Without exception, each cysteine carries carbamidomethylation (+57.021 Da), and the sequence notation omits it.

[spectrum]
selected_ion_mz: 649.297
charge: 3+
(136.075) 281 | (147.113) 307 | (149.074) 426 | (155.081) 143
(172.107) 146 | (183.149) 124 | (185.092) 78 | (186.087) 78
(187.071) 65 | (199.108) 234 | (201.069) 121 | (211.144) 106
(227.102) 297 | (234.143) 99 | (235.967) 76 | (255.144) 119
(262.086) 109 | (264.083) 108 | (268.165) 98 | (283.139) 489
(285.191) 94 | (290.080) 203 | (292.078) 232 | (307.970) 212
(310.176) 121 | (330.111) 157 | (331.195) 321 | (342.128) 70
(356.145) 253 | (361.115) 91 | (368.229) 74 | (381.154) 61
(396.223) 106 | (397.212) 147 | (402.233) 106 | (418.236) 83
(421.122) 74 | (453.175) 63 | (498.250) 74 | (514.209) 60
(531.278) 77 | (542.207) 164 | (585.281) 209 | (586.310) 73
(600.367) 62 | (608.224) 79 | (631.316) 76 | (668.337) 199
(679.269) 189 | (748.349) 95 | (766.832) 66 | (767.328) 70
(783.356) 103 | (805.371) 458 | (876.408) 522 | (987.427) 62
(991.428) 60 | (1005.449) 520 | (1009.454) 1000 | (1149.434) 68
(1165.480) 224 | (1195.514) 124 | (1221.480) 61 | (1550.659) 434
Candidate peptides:
  LPGQPEEGEPEDHEAPSK: 0.99
Mods: none
Molecular formula: C82H124N22O33
Backbone bonds with an ion: 12 of 17
Protein's organism: Rattus norvegicus
Measured neutral mass: 1944.869 Da
Residues whose order the peaks leave open: L1-P2, P5-E7, G8-E9, P10-E11
Fragment matches:
mz,ion
1009.454,y9
283.139,internal-PGQ
1550.659,y14
331.195,y3
147.113,y1
356.145,internal-PEE
668.337,y6
679.269,internal-PEDHEA
542.207,internal-PEEGE
1195.514,y11
183.149,a2
211.144,b2
396.223,b4
402.233,y4
783.356,y7
234.143,y2
268.165,b3
531.278,y5
368.229,a4
342.128,internal-PED
767.328,y14-17^2+
766.832,y14-18^2+
453.175,internal-DHEA
991.428,y9-18

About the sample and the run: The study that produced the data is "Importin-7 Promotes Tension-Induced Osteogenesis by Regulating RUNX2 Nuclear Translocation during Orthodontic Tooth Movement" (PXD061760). Sampled organism(s): Rattus norvegicus. Sample conditions: material: bone marrow mesenchymal stem cells (lysate); pull-down: anti-IPO7 antibody; extract: immunoprecipitate. Enzymatic digestion was performed using trypsin. The instrument used was Q Exactive. Processing: isotope clusters collapsed and converted to charge 1; other peaks left as measured.